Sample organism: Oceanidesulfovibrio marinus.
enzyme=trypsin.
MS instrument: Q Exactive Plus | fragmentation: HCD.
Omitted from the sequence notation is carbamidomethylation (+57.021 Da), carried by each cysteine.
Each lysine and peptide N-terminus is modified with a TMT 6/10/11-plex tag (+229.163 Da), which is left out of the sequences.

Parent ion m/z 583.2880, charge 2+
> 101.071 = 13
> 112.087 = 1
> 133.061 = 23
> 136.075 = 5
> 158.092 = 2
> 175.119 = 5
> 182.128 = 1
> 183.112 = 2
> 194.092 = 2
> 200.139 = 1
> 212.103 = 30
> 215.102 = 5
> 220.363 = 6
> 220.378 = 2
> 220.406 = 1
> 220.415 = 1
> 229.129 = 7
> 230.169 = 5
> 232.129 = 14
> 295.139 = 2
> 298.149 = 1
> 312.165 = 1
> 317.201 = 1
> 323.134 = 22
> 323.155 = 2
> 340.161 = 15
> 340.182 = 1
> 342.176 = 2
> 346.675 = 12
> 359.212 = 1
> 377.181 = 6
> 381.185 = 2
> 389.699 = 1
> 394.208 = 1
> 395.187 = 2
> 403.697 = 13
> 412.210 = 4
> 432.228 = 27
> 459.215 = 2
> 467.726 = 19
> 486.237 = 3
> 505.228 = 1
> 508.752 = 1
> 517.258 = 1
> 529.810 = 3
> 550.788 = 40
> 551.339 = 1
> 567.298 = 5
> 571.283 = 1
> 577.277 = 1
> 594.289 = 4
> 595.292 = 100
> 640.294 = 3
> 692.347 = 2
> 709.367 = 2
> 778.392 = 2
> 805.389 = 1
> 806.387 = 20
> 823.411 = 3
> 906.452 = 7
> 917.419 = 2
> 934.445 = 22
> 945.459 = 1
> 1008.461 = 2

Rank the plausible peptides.
SDYPNQVN - 99%

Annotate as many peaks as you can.
| m/z | ion |
|---|---|
| 101.071 | imm Q |
| 133.061 | y1 |
| 136.075 | imm Y |
| 212.103 | int(PN) |
| 215.102 | y2-NH3 |
| 230.169 | cleaved tag |
| 232.129 | y2 |
| 317.201 | b1 |
| 340.161 | int(PNQ) |
| 342.176 | y3-H2O |
| 432.228 | b2 |
| 567.298 | a3 |
| 571.283 | y5 |
| 577.277 | b3-H2O |
| 595.292 | b3 |
| 692.347 | b4 |
| 778.392 | a5 |
| 806.387 | b5 |
| 906.452 | a6 |
| 917.419 | b6-NH3 |
| 934.445 | b6 |